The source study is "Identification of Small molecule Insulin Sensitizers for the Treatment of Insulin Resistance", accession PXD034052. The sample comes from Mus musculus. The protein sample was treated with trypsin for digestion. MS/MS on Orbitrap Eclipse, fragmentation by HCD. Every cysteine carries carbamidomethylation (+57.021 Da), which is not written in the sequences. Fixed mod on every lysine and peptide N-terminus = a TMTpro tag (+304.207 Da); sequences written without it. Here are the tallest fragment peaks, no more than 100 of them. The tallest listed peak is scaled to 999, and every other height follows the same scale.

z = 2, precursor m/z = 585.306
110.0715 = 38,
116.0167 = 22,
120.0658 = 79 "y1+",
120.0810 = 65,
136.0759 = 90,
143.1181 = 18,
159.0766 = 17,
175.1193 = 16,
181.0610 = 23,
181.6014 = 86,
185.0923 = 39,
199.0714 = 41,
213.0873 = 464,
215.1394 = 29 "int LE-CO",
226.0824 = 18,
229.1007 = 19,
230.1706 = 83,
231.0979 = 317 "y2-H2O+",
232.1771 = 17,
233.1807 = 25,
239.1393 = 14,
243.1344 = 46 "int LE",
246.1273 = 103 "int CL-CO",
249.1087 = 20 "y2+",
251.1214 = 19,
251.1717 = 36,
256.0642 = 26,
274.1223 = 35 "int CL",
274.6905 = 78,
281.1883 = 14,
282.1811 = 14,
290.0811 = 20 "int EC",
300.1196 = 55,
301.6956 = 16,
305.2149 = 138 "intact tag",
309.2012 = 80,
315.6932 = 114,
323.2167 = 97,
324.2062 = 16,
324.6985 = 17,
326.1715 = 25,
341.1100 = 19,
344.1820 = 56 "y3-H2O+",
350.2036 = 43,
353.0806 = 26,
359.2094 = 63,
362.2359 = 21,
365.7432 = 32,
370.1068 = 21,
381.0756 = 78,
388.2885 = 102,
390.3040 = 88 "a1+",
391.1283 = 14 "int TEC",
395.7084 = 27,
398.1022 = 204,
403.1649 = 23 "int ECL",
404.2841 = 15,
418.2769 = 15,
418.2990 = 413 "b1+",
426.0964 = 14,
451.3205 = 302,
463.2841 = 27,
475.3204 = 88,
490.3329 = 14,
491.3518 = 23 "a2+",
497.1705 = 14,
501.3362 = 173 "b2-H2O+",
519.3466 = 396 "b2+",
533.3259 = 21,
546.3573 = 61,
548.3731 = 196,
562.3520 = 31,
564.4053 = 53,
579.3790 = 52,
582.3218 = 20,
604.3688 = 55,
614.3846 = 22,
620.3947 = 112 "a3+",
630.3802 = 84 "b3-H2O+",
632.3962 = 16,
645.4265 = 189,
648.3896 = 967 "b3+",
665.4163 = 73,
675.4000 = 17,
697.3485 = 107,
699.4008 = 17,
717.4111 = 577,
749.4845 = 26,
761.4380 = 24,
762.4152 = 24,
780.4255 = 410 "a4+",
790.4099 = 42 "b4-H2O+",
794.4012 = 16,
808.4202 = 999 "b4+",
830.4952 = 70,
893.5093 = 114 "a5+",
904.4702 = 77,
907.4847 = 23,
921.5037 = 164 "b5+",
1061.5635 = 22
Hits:
- LTECLET, 98%
Mods: only the fixed ones
Elemental formula: C43[13C]7H85N9[15N]2O18S
Explained intensity: 51%
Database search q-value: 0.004
Protein: AP-2 complex subunit alpha-2 (Ap2a2, P17427)
Position in protein: 279-285
Observed mass: 1168.597 Da
Peptide ends: one end was not made by the enzyme
Stretches of unproven order: none